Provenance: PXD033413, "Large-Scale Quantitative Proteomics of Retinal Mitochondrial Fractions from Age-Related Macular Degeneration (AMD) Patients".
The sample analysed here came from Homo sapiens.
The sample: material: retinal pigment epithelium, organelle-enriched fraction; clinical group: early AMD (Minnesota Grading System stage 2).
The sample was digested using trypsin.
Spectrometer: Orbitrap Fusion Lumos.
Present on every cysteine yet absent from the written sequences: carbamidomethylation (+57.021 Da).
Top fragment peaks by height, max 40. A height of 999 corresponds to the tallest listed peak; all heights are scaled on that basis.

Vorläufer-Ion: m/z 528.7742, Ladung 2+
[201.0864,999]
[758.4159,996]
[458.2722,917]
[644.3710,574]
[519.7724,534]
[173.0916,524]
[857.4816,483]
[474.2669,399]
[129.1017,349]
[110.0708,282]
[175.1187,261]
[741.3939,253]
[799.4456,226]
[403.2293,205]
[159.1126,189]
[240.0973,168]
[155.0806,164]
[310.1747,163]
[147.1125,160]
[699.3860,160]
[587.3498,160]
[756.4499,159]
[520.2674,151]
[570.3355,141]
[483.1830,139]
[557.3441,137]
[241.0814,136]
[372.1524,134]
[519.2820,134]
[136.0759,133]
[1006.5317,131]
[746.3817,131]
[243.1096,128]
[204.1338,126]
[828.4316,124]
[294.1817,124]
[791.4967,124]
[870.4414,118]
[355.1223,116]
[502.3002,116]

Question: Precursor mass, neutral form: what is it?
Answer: Computed: 1055.534 Da. Method: (m/z − 1.00728) × 2.

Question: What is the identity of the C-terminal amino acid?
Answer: Arginine, written R.

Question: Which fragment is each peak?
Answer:
175.1187  y1 +R
458.2722  y4 +PSV
557.3441  y5 +V
799.4456  y7 +NQ
372.1524  b3 +QEN
240.0973  b2-18
241.0814  b2-17
355.1223  b3-17
483.1830  b4-17
519.7724  p-18^2
520.2674  p-17^2

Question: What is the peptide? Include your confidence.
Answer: {"QENQVPSVR": "99%"}